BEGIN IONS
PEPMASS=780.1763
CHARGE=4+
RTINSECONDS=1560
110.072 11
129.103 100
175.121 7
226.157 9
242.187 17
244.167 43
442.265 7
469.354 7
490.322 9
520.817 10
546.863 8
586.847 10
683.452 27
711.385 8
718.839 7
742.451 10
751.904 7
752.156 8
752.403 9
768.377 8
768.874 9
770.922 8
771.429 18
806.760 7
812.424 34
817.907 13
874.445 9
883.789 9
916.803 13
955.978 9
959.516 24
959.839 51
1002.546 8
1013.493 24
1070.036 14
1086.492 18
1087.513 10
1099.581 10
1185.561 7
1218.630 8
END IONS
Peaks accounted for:
  244.167 y2
  711.385 y7
  1086.492 y10
  1185.561 y11
  718.839 y13^2
  768.377 y14^2
  817.907 y15^2
  874.445 y16^2
  955.978 y17^2
  1013.493 y18^2
  1070.036 y19^2
  812.424 y22^3
  883.789 y24^3
  916.803 y25^3
  959.516 y26^3
  751.904 y27^4
  242.187 b2
  469.354 b4
  683.452 b6
  490.322 b9^2
  546.863 b10^2
  742.451 b13^2
  129.103 y1-18
  226.157 y2-18
  442.265 internal-KVVD
  110.072 Imm-H
  752.156 y27^4 iso1
  752.403 y27^4 iso2
  768.874 y14^2 iso1
Possible sequences:
1) IKKVVDPAKIDYLVVNHVEMDHSGSVPK [0.99]
Formula: C140H229N37O41S | Intensity explained: 76% | Bond coverage: 16 of 27 | Precursor neutral mass: 3116.676 Da | Residues whose order the peaks leave open: V5-D6, P7-K9, N16-H17, E19-D21, H22-V26, P27-K28

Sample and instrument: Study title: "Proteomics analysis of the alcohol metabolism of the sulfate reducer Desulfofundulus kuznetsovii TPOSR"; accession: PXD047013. The analysed material came from Desulfofundulus sp. TPOSR. Conditions of this sample: strain: TPOSR (DSM 110707); genome: GCF_011393055.1; material: cells; treatment: lactate (20 mM) as electron donor; time: mid-exponential phase. Proteins were subjected to digestion with trypsin. Spectra from Orbitrap Exploris 480, fragmentation method HCD.